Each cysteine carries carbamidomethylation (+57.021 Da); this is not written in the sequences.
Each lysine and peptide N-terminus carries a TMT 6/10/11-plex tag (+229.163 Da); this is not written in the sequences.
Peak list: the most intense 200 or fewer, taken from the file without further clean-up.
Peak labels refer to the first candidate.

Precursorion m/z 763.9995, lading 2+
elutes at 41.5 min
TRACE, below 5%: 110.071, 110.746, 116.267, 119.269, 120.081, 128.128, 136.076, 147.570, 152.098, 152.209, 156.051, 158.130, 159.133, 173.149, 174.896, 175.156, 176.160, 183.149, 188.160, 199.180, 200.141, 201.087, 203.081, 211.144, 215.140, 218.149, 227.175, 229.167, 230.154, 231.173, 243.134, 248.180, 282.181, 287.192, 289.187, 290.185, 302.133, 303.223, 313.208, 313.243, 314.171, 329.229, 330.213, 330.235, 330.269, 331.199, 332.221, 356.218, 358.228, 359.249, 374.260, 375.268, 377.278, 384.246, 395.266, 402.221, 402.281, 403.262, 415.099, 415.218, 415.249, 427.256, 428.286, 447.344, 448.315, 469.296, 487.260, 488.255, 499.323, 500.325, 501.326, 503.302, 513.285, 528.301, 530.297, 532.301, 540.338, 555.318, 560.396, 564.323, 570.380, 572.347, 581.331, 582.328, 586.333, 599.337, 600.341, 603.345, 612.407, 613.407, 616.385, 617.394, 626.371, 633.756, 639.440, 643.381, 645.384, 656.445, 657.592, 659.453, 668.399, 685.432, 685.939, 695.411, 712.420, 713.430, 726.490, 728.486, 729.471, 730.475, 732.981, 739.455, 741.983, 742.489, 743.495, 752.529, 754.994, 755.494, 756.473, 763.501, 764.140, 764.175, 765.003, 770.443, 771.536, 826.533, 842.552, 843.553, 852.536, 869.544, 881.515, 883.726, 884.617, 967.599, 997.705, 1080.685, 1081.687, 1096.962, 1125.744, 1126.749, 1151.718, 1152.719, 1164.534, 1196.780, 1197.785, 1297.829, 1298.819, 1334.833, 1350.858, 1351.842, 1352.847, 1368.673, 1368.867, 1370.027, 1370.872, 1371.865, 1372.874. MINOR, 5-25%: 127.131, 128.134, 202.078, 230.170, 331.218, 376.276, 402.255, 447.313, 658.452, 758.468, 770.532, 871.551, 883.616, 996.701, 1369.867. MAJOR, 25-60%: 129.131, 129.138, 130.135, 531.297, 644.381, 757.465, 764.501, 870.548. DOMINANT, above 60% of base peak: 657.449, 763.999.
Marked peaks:
y1 +K 376.28
y2 +A 447.31
y3 +L 560.40
y4 +P 657.45
y5 +I 770.53
y6 +L 883.62
y7 +L 996.70
y8 +E 1125.74
y9 +A 1196.78
b1 +T 331.22
b2 +A 402.26
b3 +E 531.30
b4 +L 644.38
b5 +L 757.47
b6 +I 870.55
b7 +P 967.60
b8 +L 1080.69
b9 +A 1151.72
y1-NH3 359.25
y4-H2O 639.44
b2-H2O 384.25
b3-H2O 513.29
b4-H2O 626.37
b5-H2O 739.46
b6-H2O 852.54
a1 303.22
a2 374.26
a3 503.30
a4 616.39
a5 729.47
a6 842.55
precursor-H2O^2 754.99
precursor^2 764.00
internal-IP-CO 183.15
internal-LL-CO 199.18
internal-AE 201.09
internal-IP 211.14
internal-EL-CO 215.14
internal-LL 227.18
internal-EL 243.13
internal-PLA 282.18
internal-AEL 314.17
internal-ELL 356.22
internal-IPLA 395.27
internal-AELL 427.26
whole tag 230.17
reporter 127.13
reporter 128.13
reporter 128.13
reporter 129.13
reporter 129.14
reporter 130.14
whole tag+i 231.17
b1+i 332.22
y1+i 377.28
b2+i 403.26
y2+i 448.32
b3+i 532.30
a4+i 617.39
b4+i 645.38
y4+i 658.45
y4+2i 659.45
a5+i 730.48
precursor-H2O^2+i 755.49
b5+i 758.47
precursor^2+i 764.50
precursor^2+2i 765.00
y5+i 771.54
a6+i 843.55
b6+i 871.55
y6+i 884.62
y7+i 997.71
b8+i 1081.69
y8+i 1126.75
b9+i 1152.72
y9+i 1197.79
Rank 1: TAELLIPLAK [99%]
Formula: C66[13C]8H129N13[15N]2O18 | Theoretical neutral mass: 1525.9849 Da | Intensity explained: 89% | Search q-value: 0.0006 | Neutral mass: 1525.984 Da | Order taken from the database: none

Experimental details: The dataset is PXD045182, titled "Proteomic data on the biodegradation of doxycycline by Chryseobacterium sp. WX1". Species sampled: Chryseobacterium sp. P567. Conditions of this sample: strain: WX1; material: cells; time: 24 h; medium: doxycycline degradation medium. The protease here was trypsin. These are HCD spectra acquired on Orbitrap Exploris 480.